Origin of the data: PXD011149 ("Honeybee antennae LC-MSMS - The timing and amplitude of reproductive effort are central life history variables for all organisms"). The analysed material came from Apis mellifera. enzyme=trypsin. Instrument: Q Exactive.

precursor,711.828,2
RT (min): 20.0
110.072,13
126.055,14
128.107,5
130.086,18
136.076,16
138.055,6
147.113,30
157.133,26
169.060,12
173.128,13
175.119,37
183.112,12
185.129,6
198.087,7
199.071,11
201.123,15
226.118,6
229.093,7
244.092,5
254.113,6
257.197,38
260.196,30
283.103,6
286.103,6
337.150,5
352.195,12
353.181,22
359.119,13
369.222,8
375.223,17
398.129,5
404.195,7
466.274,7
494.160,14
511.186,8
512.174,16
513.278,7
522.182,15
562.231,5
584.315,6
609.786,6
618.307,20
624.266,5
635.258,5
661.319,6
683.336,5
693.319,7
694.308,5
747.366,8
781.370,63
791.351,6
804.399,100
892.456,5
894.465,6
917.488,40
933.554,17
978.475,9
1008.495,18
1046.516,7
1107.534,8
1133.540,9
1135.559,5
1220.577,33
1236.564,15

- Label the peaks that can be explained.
  y1 = 147.113; y2 = 260.196; y3 = 375.223; y5 = 618.307; y6 = 781.370; y8 = 1008.495; b3 = 244.092; y1-NH3 = 130.086; y11-H2O(2+) = 609.786; b2-H2O = 169.060; b4-H2O = 283.103; b5-NH3 = 398.129; b6-H2O = 511.186; b6-NH3 = 512.174; b7-H2O = 624.266; int. GGN = 229.093; int. NED = 359.119; int. YNED = 522.182; imm. Y = 136.076

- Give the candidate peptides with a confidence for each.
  {"EGGGNNIYNEDIK": 0.99}
Likely interfering peptide: VTSSEIGYAGSPPR, 2+, precursor 710.86. Ions: y1 = 175.119; b2 = 201.123; y3 = 369.222; y5 = 513.278; y6 = 584.315; y8 = 804.399